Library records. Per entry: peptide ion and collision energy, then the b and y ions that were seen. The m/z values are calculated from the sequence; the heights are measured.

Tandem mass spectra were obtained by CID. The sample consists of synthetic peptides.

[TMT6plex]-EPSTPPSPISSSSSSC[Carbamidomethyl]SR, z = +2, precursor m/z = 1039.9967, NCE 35
359.213 31.0 b1
456.266 2.0 b2
509.214 1.0 y4
543.298 8.0 b3
577.759 2.0 y11++
596.246 3.0 y5
644.345 35.0 b4
683.278 5.0 y6
718.328 40.0 y14++
768.852 3.0 y15++
770.310 4.0 y7
838.451 2.0 b6
857.342 7.0 y8
860.894 20.0 y17++
925.483 10.0 b7
944.374 16.0 y9
1022.536 10.0 b8
1135.620 5.0 b9
1154.511 22.0 y11
1222.652 3.0 b10
1241.543 7.0 y12
1309.684 1.0 b11
1338.595 15.0 y13
1396.716 2.0 b12
1435.648 100.0 y14
1483.748 2.0 b13
1536.696 5.0 y15
1570.780 1.0 b14
1623.728 2.0 y16
1720.781 48.0 y17
1904.875 2.0 b17

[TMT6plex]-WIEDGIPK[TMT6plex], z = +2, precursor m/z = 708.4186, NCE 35
376.276 6.0 y1
416.250 19.0 b1
473.328 100.0 y2
529.334 13.0 b2
586.413 3.0 y3
643.434 69.0 y4
658.376 14.0 b3
758.461 11.0 y5
773.403 82.0 b4
830.425 15.0 b5
887.504 14.0 y6
943.509 48.0 b6
1000.588 16.0 y7
1040.561 1.0 b7

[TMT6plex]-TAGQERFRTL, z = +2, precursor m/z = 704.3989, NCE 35
331.218 6.4 b1
389.251 4.3 y3
402.255 6.4 b2
436.743 4.3 b6++
459.276 4.3 b3
503.775 4.3 y8++
510.277 4.3 b7++
536.319 12.8 y4
539.294 4.3 y9++
587.335 17.0 b4
588.328 100.0 b8++
638.852 70.2 b9++
692.420 31.9 y5
716.378 42.6 b5
821.463 2.1 y6
872.479 10.6 b6
1006.543 2.1 y8
1019.547 4.3 b7
1077.580 4.3 y9

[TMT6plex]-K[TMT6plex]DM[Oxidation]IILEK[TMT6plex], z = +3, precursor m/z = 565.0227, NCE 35
351.731 100.0 b2++
376.276 15.4 y1
422.789 15.4 y5++
425.249 7.7 b3++
481.791 15.4 b4++
505.318 15.4 y2
538.333 30.8 b5++
594.875 15.4 b6++
618.402 23.1 y3
659.396 15.4 b7++
731.486 15.4 y4
991.606 15.4 y6

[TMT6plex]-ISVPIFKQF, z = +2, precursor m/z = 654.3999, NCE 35
294.145 7.0 y2
343.254 5.0 b1
390.226 1.0 y6++
422.240 8.0 y3
430.286 3.0 b2
483.276 2.0 y8++
507.831 11.0 b7++
529.355 20.0 b3
569.308 10.0 y4
571.860 100.0 b8++
626.407 27.0 b4
739.492 29.0 b5
779.445 7.0 y6
878.513 1.0 y7
886.560 35.0 b6
965.545 4.0 y8
1014.655 39.0 b7
1142.714 3.0 b8

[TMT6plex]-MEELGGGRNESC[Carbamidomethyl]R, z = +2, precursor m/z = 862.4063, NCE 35
335.150 5.3 y2
361.211 21.1 b1
422.182 52.6 y3
490.253 57.9 b2
551.224 10.5 y4
553.262 21.1 y10++
587.298 10.5 b9++
617.783 42.1 y11++
619.296 89.5 b3
651.819 36.8 b10++
665.267 36.8 y5
682.305 10.5 y12++
695.335 15.8 b11++
732.380 47.4 b4
775.350 100.0 b12++
789.401 31.6 b5
821.368 31.6 y6
846.423 31.6 b6
903.444 15.8 b7
935.411 5.3 y8
992.433 10.5 y9
1059.545 26.3 b8
1105.517 36.8 y10
1173.588 15.8 b9
1234.559 21.1 y11
1302.631 68.4 b10
1363.602 10.5 y12
1549.694 21.1 b12

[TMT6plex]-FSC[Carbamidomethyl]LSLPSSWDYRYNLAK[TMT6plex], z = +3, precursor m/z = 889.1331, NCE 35
376.276 13.6 y1
377.239 4.5 b1
447.313 4.5 y2
464.271 2.3 b2
497.306 2.3 y6++
560.397 5.7 y3
578.837 100.0 y7++
624.301 3.4 b3
636.351 4.5 y8++
674.440 6.8 y4
729.391 1.1 y9++
737.385 4.5 b4
772.907 3.4 y10++
816.423 3.4 y11++
824.417 9.1 b5
837.503 12.5 y5
864.949 12.5 y12++
914.948 4.5 b13++
921.491 3.4 y13++
937.501 13.6 b6
965.007 10.2 y14++
993.604 2.3 y6
996.480 1.1 b14++
1021.549 3.4 y15++
1053.501 2.3 b15++
1101.564 5.7 y16++
1110.043 3.4 b16++
1145.562 17.0 b17++
1156.668 3.4 y7
1271.695 2.3 y8
1394.698 1.1 b10
1509.724 22.7 b11
1728.891 1.1 y12

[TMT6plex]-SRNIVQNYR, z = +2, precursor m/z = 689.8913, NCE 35
317.202 6.2 b1
338.182 18.8 y2
400.253 6.2 b5++
452.225 25.0 y3
453.743 6.2 y7++
464.282 25.0 b6++
473.303 37.5 b2
521.304 100.0 b7++
531.794 18.8 y8++
580.284 31.2 y4
587.346 31.2 b3
602.835 93.8 b8++
679.352 12.5 y5
700.430 12.5 b4
792.436 37.5 y6
799.499 31.2 b5
906.479 81.2 y7
927.557 37.5 b6
1041.600 43.8 b7
1204.664 100.0 b8

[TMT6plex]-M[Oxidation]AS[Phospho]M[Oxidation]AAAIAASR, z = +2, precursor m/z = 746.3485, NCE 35
262.151 4.0 y2
294.677 1.0 y6++
330.195 2.0 y7++
333.188 18.0 y3
377.206 32.0 b1
404.225 49.0 y4
448.243 17.0 b2
517.309 100.0 y5
558.249 35.0 y11++
588.346 46.0 y6
615.241 17.0 b3
659.383 42.0 y7
730.421 40.0 y8
762.276 4.0 b4
833.314 19.0 b5
877.456 67.0 y9
904.351 27.0 b6
975.388 17.0 b7
1044.454 17.0 y10
1088.472 33.0 b8
1115.491 22.0 y11
1159.509 14.0 b9
1230.546 14.0 b10
1317.578 7.0 b11

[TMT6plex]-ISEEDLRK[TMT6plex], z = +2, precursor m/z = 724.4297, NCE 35
343.254 7.0 b1
376.276 15.0 y1
430.286 2.0 b2
445.269 2.0 y5++
532.377 2.0 y2
536.795 4.0 b7++
553.306 2.0 y7++
559.329 6.0 b3
645.461 100.0 y3
688.371 8.0 b4
760.488 6.0 y4
803.398 87.0 b5
889.530 5.0 y5
916.482 2.0 b6
1018.573 1.0 y6
1072.584 10.0 b7
1105.605 11.0 y7